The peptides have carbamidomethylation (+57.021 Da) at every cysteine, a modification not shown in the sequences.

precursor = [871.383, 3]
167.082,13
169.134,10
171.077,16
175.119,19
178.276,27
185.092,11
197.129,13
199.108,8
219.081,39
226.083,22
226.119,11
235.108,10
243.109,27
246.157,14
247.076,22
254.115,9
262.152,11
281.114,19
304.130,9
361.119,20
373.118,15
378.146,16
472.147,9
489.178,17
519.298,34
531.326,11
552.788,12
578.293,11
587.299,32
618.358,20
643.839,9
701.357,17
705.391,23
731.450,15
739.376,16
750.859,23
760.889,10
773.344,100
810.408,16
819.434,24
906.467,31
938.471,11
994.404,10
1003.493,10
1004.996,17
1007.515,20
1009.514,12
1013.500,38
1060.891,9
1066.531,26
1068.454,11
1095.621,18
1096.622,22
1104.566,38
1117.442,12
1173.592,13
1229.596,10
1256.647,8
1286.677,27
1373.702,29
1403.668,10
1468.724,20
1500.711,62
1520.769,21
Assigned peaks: 175.119 = y1 +R, 246.157 = y2 +A, 531.326 = y5 +ATI, 618.358 = y6 +S, 705.391 = y7 +S, 819.434 = y8 +N, 906.467 = y9 +S, 1007.515 = y10 +T, 1104.566 = y11 +P, 552.788 = y11 2+, 247.076 = b2 +DM, 361.119 = b3 +N, 489.178 = b4 +Q, 994.404 = b9, 1173.592 = y12-H3PO4, 587.299 = y12-H3PO4 2+, 1286.677 = y13-H3PO4, 643.839 = y13-H3PO4 2+, 1373.702 = y14-H3PO4, 1520.769 = y15-H3PO4, 760.889 = y15-H3PO4 2+, 1013.500 = y20-H3PO4 2+, 472.147 = b4-NH3, 219.081 = a2, 167.082 = internal PS-H2O, 185.092 = internal PS, 199.108 = internal PT, 226.119 = internal QP, 235.108 = internal SF, 243.109 = internal NQ, 378.146 = internal IS[Phospho]P
Rank 1: DMNQPSSSFFSIS[Phospho]PTSNSSATIAR
Reliability: near certain
Runners-up: n/a
Formula: C106H167N30O43PS | Monoisotopic mass: 2611.1262 Da | Share of listed intensity explained: 49% | Precursor neutral mass: 2611.127 Da | Order not shown by the fragments: D1-M2, P5-F9, F10-S13, A20-I22

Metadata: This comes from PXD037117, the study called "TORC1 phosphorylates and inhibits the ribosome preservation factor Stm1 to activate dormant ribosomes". The study covers Saccharomyces cerevisiae and Homo sapiens. Experimental condition: extract: phosphopeptides (Fe(III)-IMAC enrichment). For these measurements the instrument was Orbitrap Fusion Lumos.